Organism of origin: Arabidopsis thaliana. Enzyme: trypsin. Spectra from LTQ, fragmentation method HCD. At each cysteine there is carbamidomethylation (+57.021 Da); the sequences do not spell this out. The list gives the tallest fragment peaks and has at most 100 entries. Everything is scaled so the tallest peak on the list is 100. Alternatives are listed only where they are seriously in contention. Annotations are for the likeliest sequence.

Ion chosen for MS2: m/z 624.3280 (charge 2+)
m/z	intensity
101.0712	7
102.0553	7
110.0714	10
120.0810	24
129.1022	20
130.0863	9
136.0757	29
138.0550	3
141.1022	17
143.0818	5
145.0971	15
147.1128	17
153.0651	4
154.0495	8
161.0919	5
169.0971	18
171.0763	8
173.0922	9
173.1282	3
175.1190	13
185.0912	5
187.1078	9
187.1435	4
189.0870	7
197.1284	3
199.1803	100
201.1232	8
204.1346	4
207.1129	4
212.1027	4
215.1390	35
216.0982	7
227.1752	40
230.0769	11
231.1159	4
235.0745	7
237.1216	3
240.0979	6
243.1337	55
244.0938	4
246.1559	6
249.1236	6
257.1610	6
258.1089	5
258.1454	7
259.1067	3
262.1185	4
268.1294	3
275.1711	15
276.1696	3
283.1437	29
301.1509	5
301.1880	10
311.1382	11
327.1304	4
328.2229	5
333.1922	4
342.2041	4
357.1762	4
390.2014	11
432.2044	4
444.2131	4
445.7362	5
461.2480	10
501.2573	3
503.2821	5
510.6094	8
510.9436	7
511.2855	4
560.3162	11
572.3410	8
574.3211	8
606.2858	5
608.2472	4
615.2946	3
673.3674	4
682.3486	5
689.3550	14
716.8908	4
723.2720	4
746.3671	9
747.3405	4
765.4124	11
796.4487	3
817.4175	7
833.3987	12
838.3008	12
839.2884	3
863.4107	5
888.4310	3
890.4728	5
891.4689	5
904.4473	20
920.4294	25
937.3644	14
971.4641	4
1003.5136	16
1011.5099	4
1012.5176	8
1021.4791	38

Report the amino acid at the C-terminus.
K, that is, lysine.

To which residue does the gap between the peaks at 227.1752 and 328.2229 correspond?
Gap 101.0477: threonine (T), residue mass 101.0477.

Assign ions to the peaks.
[(147.11, "y1"), (275.17, "y2"), (390.20, "y3"), (503.28, "y4"), (574.32, "y5"), (746.37, "y7"), (833.40, "y8"), (920.43, "y9"), (1021.48, "y10"), (227.18, "b2"), (328.22, "b3"), (129.10, "y1-H2O"), (130.09, "y1-NH3"), (257.16, "y2-H2O"), (258.15, "y2-NH3"), (199.18, "a2"), (244.09, "int GDA"), (357.18, "int LDQ"), (101.07, "immonium Q")]

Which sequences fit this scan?
LITSSGDALDQK [0.99]